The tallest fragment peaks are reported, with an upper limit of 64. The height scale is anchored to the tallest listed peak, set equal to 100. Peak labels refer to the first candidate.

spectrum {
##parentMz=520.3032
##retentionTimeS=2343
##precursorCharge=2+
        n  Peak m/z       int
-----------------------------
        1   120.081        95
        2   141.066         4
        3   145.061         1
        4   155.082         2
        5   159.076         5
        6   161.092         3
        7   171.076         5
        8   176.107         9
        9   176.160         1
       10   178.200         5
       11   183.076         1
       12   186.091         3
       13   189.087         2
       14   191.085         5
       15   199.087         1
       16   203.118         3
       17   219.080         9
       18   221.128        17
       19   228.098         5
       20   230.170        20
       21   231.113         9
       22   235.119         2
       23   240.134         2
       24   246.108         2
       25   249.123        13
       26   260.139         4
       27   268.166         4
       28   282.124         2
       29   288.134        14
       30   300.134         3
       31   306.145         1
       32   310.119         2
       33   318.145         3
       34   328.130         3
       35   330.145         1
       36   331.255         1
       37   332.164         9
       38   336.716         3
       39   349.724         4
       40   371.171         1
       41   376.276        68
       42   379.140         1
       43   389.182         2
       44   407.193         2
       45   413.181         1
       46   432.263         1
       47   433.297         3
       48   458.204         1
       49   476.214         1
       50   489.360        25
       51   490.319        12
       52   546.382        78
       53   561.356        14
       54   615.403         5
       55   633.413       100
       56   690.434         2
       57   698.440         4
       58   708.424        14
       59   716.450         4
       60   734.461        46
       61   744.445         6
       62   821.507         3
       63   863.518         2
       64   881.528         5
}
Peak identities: 376.276 y1 +K[TMT6plex] | 489.360 y2 +L | 546.382 y3 +G | 633.413 y4 +S | 734.461 y5 +T | 881.528 y6 +F | 159.076 b2 +GT | 306.145 b3 +F | 407.193 b4 +T | 615.403 y4-H2O | 716.450 y5-H2O | 863.518 y6-H2O | 432.263 y6-H2O^2 | 141.066 b2-H2O | 288.134 b3-H2O | 389.182 b4-H2O | 476.214 b5-H2O | 145.061 SG internal | 161.092 TS-CO internal | 171.076 TS-H2O internal | 189.087 TS internal | 221.128 TF-CO internal | 228.098 TSG-H2O internal | 231.113 TF-H2O internal | 246.108 TSG internal | 249.123 TF internal | 120.081 imm F | 230.170 cleaved tag
Proposed peptide: GTFTSGLK[TMT6plex]
Confidence in the match: very strong
Theoretical neutral mass: 1038.5913 Da
Precursor mass error: +0.6 ppm
Bond coverage: 6 of 7
Species: Mus musculus
Measured neutral mass: 1038.592 Da

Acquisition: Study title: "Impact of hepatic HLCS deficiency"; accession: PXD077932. Species sampled: Mus musculus. Experimental condition: run type: fraction series; material: liver; genotype: Hlcs floxed; time: 24 h fasted; tmt mix: eGFP-injected control and iCre-injected Hlcs liver knockout; fraction: 14. Protease for the digest: trypsin. MS instrument: Orbitrap Fusion Lumos | fragmentation: HCD.